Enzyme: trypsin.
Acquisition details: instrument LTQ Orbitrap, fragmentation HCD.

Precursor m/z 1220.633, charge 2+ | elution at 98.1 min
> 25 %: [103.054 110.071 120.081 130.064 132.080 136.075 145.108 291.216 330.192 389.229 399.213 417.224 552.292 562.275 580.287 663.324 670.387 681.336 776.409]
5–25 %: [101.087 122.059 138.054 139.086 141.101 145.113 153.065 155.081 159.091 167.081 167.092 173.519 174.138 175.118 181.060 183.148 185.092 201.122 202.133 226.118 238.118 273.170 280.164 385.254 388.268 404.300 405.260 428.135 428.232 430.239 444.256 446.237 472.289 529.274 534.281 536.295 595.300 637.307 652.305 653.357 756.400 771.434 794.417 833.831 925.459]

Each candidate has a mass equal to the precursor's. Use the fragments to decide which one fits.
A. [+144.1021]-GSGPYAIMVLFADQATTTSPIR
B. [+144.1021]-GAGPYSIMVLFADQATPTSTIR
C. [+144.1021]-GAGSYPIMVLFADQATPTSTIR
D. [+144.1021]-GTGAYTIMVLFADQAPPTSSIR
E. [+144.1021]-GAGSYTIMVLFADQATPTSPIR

E; [+144.1021]-GAGSYTIMVLFADQATPTSPIR. The b and y ions that match come to 4 for A, 4 for B, 6 for C, 2 for D and 13 for E.

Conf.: secure
Fragment matches: 120.081 is imm(F) | 136.075 is imm(Y) | 145.108 is intact tag | 167.081 is int SP-H2O | 174.138 is a_1 | 175.118 is y_1 | 185.092 is int SP | 202.133 is b_1 | 273.170 is b_2 | 330.192 is b_3 | 385.254 is y_3 | 389.229 is a_4 | 399.213 is b_4-H2O | 417.224 is b_4 | 472.289 is y_4 | 552.292 is a_5 | 562.275 is b_5-H2O | 580.287 is b_5 | 653.357 is y_6-NH3 | 663.324 is b_6-H2O | 670.387 is y_6 | 681.336 is b_6 | 771.434 is y_7 | 776.409 is b_7-H2O | 794.417 is b_7 | 925.459 is b_8